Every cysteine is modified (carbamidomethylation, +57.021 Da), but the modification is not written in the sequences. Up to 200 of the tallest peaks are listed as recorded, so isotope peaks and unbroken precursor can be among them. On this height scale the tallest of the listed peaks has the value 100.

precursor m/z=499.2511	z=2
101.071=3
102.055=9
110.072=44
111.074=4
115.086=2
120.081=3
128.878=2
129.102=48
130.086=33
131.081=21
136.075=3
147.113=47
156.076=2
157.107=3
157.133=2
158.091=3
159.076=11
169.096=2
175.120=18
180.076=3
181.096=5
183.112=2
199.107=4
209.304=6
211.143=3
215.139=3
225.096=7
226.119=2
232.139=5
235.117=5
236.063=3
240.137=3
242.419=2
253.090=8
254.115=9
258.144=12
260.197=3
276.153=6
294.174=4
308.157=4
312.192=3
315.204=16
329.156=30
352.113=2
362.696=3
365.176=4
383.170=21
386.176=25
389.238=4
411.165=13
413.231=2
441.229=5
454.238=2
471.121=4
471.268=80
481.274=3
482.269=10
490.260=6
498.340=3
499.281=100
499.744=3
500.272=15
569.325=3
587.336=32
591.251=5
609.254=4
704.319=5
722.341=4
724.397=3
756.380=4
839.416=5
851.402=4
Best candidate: SADHPTLEK (almost certain, 99%)
Modifications: none
Calculated monoisotopic mass: 996.4876 Da
Explained intensity: 42%
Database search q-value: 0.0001
Neutral mass: 996.488 Da
Order not shown by the fragments: S1-A2, P5-T6
What each peak is: 102.055 Imm-E, 110.072 Imm-H, 111.074 Imm-H M+1, 129.102 y1-H2O+, 130.086 y1-NH3+, 131.081 a2+, 147.113 y1+, 159.076 b2+, 258.144 y2-H2O+, 276.153 y2+, 294.174 y5++, 312.192 int. PTL, 362.696 y6++, 389.238 y3+, 411.165 b4+, 441.229 int. PTLE, 569.325 y5-H2O+, 587.336 y5+, 591.251 b6-H2O+, 609.254 b6+, 704.319 b7-H2O+, 722.341 b7+, 724.397 y6+, 839.416 y7+, 851.402 b8+

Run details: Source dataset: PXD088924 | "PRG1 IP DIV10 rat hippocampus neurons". Sample from Rattus norvegicus. Sample conditions: material: primary hippocampal neurons, immunoprecipitate; time: 10 days in vitro. Digest: trypsin. Acquisition instrument: Q Exactive HF-X. Fragment peaks have been charge-reduced to 1+ wherever their charge could be determined.